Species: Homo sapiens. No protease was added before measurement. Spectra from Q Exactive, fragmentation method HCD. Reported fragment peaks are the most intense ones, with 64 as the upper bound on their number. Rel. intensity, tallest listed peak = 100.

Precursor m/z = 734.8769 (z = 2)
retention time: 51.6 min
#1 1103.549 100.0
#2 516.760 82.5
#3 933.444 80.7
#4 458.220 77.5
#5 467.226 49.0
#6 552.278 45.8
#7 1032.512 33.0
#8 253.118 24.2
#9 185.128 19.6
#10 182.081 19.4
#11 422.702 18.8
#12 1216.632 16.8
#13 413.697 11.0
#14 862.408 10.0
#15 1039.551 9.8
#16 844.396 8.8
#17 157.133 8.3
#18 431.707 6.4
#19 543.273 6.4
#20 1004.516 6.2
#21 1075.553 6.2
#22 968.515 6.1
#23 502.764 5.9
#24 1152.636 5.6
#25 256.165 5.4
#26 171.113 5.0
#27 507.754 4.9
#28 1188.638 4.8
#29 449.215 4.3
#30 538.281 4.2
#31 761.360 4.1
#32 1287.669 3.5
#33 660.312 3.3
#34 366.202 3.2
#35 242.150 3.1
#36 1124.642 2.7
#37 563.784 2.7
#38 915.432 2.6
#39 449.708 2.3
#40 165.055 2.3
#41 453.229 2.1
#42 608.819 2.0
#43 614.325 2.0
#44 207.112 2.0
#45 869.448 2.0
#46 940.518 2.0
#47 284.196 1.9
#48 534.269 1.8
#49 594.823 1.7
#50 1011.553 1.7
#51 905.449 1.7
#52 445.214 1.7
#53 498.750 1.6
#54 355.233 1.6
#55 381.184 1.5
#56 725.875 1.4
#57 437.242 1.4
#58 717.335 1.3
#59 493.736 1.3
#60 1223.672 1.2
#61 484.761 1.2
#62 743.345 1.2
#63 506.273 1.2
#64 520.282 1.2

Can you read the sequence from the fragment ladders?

For the precursor at m/z 734.8769 in charge state 2+, the neutral mass is 1467.739 Da.

y series read C-terminus first; origin at water plus a proton (19.018):
y1 182.081: +163.063 = Y
y2 253.118: +71.037 = A
y3 366.202: +113.084 = L/I
y4 437.242: +71.040 = A
What is left from the last y ion to MH+: 1031.50 = an unread stretch

b series (read from the N-terminus; start 1.007, a proton):
b(n) 660.312: +659.305 = an unread stretch
b(n) 761.360: +101.048 = T
b(n) 862.408: +101.048 = T
b(n) 933.444: +71.036 = A
b(n) 1032.512: +99.068 = V
b(n) 1103.549: +71.037 = A
b(n) 1216.632: +113.083 = L/I
b(n) 1287.669: +71.037 = A
Mass difference, last b ion to MH+ minus H2O: 163.07 = Y

Together the steps give <659.305>TTAVALAY, with each open stretch written as its mass. L = Leu or Ile.

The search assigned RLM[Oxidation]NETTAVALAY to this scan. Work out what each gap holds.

659.305: RLM[Oxidation]NE, 659.306 by calculation
Calculated mass 1467.739 Da; observed 1467.739 Da.

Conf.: 0.99
Assignments: 157.13 = internal AL-CO | 171.11 = internal AV | 182.08 = y1 | 185.13 = internal AL | 242.15 = internal AVA | 253.12 = y2 | 256.17 = internal ALA | 284.20 = internal VAL | 355.23 = internal AVAL | 366.20 = y3 | 381.18 = b6^2+ | 422.70 = b7-H2O^2+ | 431.71 = b7^2+ | 437.24 = y4 | 458.22 = b8-H2O^2+ | 467.23 = b8^2+ | 507.75 = b9-H2O^2+ | 516.76 = b9^2+ | 543.27 = b10-H2O^2+ | 552.28 = b10^2+ | 608.82 = b11^2+ | 660.31 = b5 | 725.88 = p-H2O^2+ | 743.35 = b6-H2O | 761.36 = b6 | 844.40 = b7-H2O | 862.41 = b7 | 869.45 = b8-CH4SO | 905.45 = a8 | 915.43 = b8-H2O | 933.44 = b8 | 968.52 = b9-CH4SO | 1004.52 = a9 | 1032.51 = b9 | 1039.55 = b10-CH4SO | 1075.55 = a10 | 1103.55 = b10 | 1152.64 = b11-CH4SO | 1188.64 = a11 | 1216.63 = b11 | 1223.67 = b12-CH4SO | 1287.67 = b12